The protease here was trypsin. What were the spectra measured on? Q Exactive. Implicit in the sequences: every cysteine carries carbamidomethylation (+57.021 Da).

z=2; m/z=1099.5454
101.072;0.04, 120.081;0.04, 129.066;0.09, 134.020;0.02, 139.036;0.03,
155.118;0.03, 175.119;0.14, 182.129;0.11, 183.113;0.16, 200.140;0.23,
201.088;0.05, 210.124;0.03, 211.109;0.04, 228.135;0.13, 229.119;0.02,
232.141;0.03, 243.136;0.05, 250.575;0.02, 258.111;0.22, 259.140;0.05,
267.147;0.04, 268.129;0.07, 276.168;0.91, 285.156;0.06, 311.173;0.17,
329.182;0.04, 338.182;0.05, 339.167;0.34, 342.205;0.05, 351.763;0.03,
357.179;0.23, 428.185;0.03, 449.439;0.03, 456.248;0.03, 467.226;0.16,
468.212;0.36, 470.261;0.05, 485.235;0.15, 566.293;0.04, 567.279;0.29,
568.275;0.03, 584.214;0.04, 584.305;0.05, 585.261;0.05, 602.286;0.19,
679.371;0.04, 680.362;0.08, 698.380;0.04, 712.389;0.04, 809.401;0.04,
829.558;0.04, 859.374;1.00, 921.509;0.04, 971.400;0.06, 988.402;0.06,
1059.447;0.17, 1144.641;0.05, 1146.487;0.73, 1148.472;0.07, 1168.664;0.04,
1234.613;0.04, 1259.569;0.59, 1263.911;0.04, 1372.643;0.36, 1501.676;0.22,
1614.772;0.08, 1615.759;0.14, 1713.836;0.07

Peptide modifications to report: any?
No modification to report.

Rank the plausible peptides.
{"QVGAEVIELLSAEPCPNDTR": "near certain, 99%"}

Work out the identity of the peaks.
175.119 y1, 276.168 y2, 602.286 y5, 859.374 y7, 988.402 y8, 1059.447 y9, 1146.487 y10, 1259.569 y11, 1372.643 y12, 1501.676 y13, 1614.772 y14, 1713.836 y15, 228.135 b2, 285.156 b3, 485.235 b5, 584.305 b6, 259.140 y2-NH3, 585.261 y5-NH3, 971.400 y8-NH3, 210.124 b2-H2O, 211.109 b2-NH3, 267.147 b3-H2O, 268.129 b3-NH3, 338.182 b4-H2O, 339.167 b4-NH3, 467.226 b5-H2O, 468.212 b5-NH3, 566.293 b6-H2O, 567.279 b6-NH3, 679.371 b7-H2O, 680.362 b7-NH3, 809.401 b8-NH3, 921.509 b9-H2O, 101.072 a1, 200.140 a2, 129.066 internal GA, 201.088 internal AE, 229.119 internal EV, 243.136 internal IE, 342.205 internal EVI, 357.179 internal VGAE, 584.214 internal PCPND

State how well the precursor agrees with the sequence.
m/z calculated: 1099.5415. Resulting error: +3.5 ppm.

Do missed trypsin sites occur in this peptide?
None were missed.